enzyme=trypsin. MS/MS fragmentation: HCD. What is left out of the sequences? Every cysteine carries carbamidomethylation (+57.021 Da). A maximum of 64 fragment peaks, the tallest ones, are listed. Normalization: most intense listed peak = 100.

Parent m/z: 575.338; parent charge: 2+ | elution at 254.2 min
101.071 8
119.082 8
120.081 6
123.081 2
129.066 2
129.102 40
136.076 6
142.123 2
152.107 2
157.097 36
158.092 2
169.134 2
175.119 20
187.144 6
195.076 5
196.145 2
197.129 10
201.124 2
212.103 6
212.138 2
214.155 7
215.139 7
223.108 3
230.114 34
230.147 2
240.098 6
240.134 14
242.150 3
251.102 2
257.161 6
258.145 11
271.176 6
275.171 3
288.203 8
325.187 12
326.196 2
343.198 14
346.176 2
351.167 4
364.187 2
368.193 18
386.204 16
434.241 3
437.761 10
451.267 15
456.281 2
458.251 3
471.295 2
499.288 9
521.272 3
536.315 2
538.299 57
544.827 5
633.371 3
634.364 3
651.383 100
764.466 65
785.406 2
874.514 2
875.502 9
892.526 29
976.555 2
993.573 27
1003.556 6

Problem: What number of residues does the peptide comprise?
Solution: 9 residues.

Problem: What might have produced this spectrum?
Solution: [Carbamyl]-LTQILSYLR (prob. 99%)

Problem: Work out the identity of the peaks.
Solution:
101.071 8 imm(Q)
119.082 8 unassigned
120.081 6 unassigned
123.081 2 unassigned
129.066 2 unassigned
129.102 40 a1+
136.076 6 imm(Y)
142.123 2 unassigned
152.107 2 unassigned
157.097 36 b1+
158.092 2 y1-NH3+
169.134 2 unassigned
175.119 20 y1+
187.144 6 unassigned
195.076 5 unassigned
196.145 2 unassigned
197.129 10 unassigned
201.124 2 int. LS
212.103 6 int. TQ-H2O
212.138 2 unassigned
214.155 7 int. QI-CO
215.139 7 unassigned
223.108 3 int. SY-CO
230.114 34 int. TQ
230.147 2 unassigned
240.098 6 unassigned
240.134 14 b2-H2O+
242.150 3 int. QI
251.102 2 int. SY
257.161 6 unassigned
258.145 11 b2+
271.176 6 y2-NH3+
275.171 3 unassigned
288.203 8 y2+
325.187 12 int. TQI-H2O
326.196 2 y5++
343.198 14 int. TQI
346.176 2 int. LSY-H2O
351.167 4 unassigned
364.187 2 int. LSY
368.193 18 b3-H2O+
386.204 16 b3+
434.241 3 y3-NH3+
437.761 10 y7-H2O++
451.267 15 y3+
456.281 2 int. TQIL
458.251 3 unassigned
471.295 2 a4+
499.288 9 b4+
521.272 3 y4-NH3+
536.315 2 unassigned
538.299 57 y4+
544.827 5 unassigned
633.371 3 y5-H2O+
634.364 3 unassigned
651.383 100 y5+
764.466 65 y6+
785.406 2 unassigned
874.514 2 y7-H2O+
875.502 9 y7-NH3+
892.526 29 y7+
976.555 2 y8-NH3+
993.573 27 y8+
1003.556 6 unassigned

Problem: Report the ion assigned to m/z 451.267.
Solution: mz=451.267; ion=y3+; description=the last 3 residues (YLR), charge 1+